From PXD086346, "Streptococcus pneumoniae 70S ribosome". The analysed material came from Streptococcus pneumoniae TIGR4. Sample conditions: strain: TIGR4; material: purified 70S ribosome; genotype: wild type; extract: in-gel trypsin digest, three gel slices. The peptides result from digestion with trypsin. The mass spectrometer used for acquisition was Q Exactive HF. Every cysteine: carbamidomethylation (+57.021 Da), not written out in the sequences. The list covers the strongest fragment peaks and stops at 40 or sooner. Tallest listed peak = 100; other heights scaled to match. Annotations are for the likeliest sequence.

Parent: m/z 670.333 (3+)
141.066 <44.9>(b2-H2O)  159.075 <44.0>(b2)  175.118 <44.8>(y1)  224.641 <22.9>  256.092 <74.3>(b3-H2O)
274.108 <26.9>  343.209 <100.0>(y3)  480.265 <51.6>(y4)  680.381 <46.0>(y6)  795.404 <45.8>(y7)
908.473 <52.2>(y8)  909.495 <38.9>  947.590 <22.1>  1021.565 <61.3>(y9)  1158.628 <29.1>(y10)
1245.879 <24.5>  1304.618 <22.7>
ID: GTDASQYQHLLDTVHPAR (99%)
PTMs: none | Formula: C86H133N27O29 | Intensity explained: 79% | Backbone bonds with an ion: 9 of 17 | Source protein: PTS system glucose-specific EIICBA component (exp5, P35595) | Observed mass: 2007.977 Da | Residues whose order the peaks leave open: G1-T2, D3-Q8, T13-V14, P16-A17